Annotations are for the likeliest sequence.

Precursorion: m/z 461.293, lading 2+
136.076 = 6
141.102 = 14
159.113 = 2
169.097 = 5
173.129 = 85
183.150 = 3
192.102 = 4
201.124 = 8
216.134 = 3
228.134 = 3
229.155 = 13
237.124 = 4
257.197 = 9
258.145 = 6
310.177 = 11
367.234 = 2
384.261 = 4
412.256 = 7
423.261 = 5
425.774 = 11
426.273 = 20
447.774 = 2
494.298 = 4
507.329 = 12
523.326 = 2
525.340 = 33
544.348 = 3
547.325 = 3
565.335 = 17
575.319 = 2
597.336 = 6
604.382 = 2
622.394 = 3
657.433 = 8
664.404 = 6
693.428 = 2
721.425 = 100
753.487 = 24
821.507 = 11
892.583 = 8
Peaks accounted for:
141.102	a2
169.097	b2
229.155	y2
412.256	internal SKVP
425.774	y8^2
426.273	internal PLSK
523.326	internal PPLSK
525.340	y5-18
622.394	internal PPLSKV
693.428	b7
753.487	y7
Top hit: APPLSKVPL
Probability correct: 90%
Competing matches: nothing close
Modifications: none; Calculated mass: 920.5695 Da; Explained intensity: 28%; Bond coverage: 3 of 8; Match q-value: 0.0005; Protein match: Neutrophil gelatinase-associated lipocalin (LCN2, P80188); Position in protein: 30-38
Likely also present: SLGVAALYK (2+), giving b2 201.124, b3 258.145, y2 310.177, y3 423.261, y4 494.298, y5 565.335, y6 664.404, y7 721.425

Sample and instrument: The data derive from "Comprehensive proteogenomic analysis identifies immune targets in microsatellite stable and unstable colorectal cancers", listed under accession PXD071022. Taxonomy: Homo sapiens. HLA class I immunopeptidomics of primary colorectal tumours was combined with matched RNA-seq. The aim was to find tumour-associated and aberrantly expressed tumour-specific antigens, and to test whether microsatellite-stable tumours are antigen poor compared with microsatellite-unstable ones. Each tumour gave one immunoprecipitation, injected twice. Experimental condition: material: primary tumor tissue (colon); clinical group: colorectal adenocarcinoma; extract: HLA class I peptides (W6/32 immunoprecipitation). Proteolytic digestion was not part of the sample preparation. Source instrument: Orbitrap Ascend.